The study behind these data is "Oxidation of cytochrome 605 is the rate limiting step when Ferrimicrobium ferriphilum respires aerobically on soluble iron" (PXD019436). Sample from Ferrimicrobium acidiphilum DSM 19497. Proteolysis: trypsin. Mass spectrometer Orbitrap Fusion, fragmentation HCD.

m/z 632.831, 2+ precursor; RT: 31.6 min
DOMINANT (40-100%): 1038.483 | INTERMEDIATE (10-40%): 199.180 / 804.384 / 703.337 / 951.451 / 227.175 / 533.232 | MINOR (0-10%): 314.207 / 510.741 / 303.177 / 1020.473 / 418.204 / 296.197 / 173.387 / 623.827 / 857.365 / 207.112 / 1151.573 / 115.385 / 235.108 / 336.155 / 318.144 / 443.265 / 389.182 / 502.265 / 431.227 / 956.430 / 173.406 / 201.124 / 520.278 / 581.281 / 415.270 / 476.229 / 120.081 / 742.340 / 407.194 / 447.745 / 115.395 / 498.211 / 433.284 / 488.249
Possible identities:
1) LISFTAVDDAGR, probability 99%
Calculated monoisotopic mass: 1263.6459 Da; Matched intensity: 91%; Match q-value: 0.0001; Protein: Carbon monoxide dehydrogenase large chain (cutL3, A0A0D8FVU5); Protein's organism: Ferrimicrobium acidiphilum; Stretches of unproven order: A6-V7, A10-R12
Annotated peaks:
- y10, 1038.48
- a2, 199.18
- y8, 804.38
- y7, 703.34
- y9, 951.45
- b2, 227.18
- y5, 533.23
- b3, 314.21
- y10-H2O++, 510.74
- y3, 303.18
- y10-H2O, 1020.47
- y4, 418.20
- b3-H2O, 296.20
- prec-H2O++, 623.83
- int. SF-CO, 207.11
- y11, 1151.57
- int. SF, 235.11
- int. SFT, 336.16
- int. SFT-H2O, 318.14
- b4-H2O, 443.27
- int. IS, 201.12
- y9++, 476.23
- immonium F, 120.08
- int. SFTA, 407.19